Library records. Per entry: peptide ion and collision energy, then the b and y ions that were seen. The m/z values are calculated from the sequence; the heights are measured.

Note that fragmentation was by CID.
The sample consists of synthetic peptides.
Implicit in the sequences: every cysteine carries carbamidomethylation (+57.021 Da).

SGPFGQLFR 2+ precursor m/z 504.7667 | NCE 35
175.119,3 "y1"
242.114,3 "b3"
322.187,8 "y2"
389.182,5 "b4"
432.740,100 "y7 2+"
435.271,5 "y3"
446.203,3 "b5"
461.251,10 "y8 2+"
563.330,5 "y4"
574.262,3 "b6"
620.352,19 "y5"
687.346,3 "b7"
767.420,6 "y6"
834.414,3 "b8"
864.473,2 "y7"

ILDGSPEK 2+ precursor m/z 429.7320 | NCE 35
227.175,32 "b2"
342.202,5 "b3"
373.208,3 "y3"
399.224,2 "b4"
517.262,9 "y5"
632.289,100 "y6"
712.351,1 "b7"
745.373,10 "y7"

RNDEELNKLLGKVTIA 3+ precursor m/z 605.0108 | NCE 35
203.139,4 "y2"
258.114,4 "b4 2+"
266.179,1 "y5 2+"
271.151,4 "b2"
294.689,3 "y6 2+"
304.187,4 "y3"
351.231,4 "y7 2+"
379.177,4 "b6 2+"
386.178,22 "b3"
403.255,7 "y4"
407.773,3 "y8 2+"
436.199,5 "b7 2+"
471.821,16 "y9 2+"
500.246,29 "b8 2+"
515.221,22 "b4"
528.842,37 "y10 2+"
531.350,13 "y5"
556.788,100 "b9 2+"
585.384,83 "y11 2+"
588.372,72 "y6"
613.330,32 "b10 2+"
641.841,16 "b11 2+"
644.263,67 "b5"
649.906,13 "y12 2+"
701.456,78 "y7"
705.889,39 "b12 2+"
714.427,58 "y13 2+"
755.423,61 "b13 2+"
757.348,54 "b6"
771.940,13 "y14 2+"
805.947,46 "b14 2+"
814.540,75 "y8"
828.962,8 "y15 2+"
862.489,51 "b15 2+"
871.390,46 "b7"
942.635,5 "y9"
999.485,28 "b8"
1056.678,1 "y10"
1112.569,3 "b9"

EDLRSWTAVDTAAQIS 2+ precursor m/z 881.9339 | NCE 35
347.193,2 "y3"
418.230,3 "y4"
480.233,2 "b8 2+"
489.267,3 "y5"
514.262,4 "b4"
529.767,1 "b9 2+"
590.314,2 "y6"
601.294,4 "b5"
637.804,3 "b11 2+"
673.323,6 "b12 2+"
703.357,2 "y13 2+"
705.341,12 "y7"
708.841,8 "b13 2+"
759.899,8 "y14 2+"
772.871,29 "b14 2+"
787.373,10 "b6"
804.410,6 "y8"
817.413,3 "y15 2+"
829.413,100 "b15 2+"
875.447,1 "y9"
888.421,2 "b7"
959.458,10 "b8"
976.495,3 "y10"
1058.526,41 "b9"
1162.574,1 "y11"
1173.553,8 "b10"
1274.601,7 "b11"
1345.638,11 "b12"
1416.675,12 "b13"
1544.734,3 "b14"

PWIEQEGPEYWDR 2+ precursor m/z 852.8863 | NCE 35
284.139,21 "b2"
290.146,4 "y2"
397.223,13 "b3"
476.225,17 "y3"
526.266,15 "b4"
590.257,1 "y9 2+"
639.289,21 "y4"
654.325,13 "b5"
654.778,4 "y10 2+"
711.320,7 "y11 2+"
768.331,9 "y5"
783.367,31 "b6"
804.360,14 "y12 2+"
840.389,11 "b7"
865.384,31 "y6"
922.405,100 "y7"
937.441,3 "b8"
1051.448,43 "y8"
1066.484,7 "b9"
1179.506,33 "y9"
1229.547,9 "b10"
1308.549,41 "y10"
1415.627,3 "b11"
1421.633,46 "y11"
1530.654,10 "b12"
1607.713,2 "y12"

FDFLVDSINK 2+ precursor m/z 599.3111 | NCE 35
261.156,11 "y2"
263.103,24 "b2"
374.240,3 "y3"
410.171,42 "b3"
461.272,19 "y4"
468.263,15 "y8 2+"
523.255,32 "b4"
525.777,2 "y9 2+"
576.299,81 "y5"
622.324,29 "b5"
675.367,100 "y6"
737.350,11 "b6"
788.451,37 "y7"
824.383,3 "b7"
935.520,44 "y8"
937.467,5 "b8"
1050.547,4 "y9"
1051.510,6 "b9"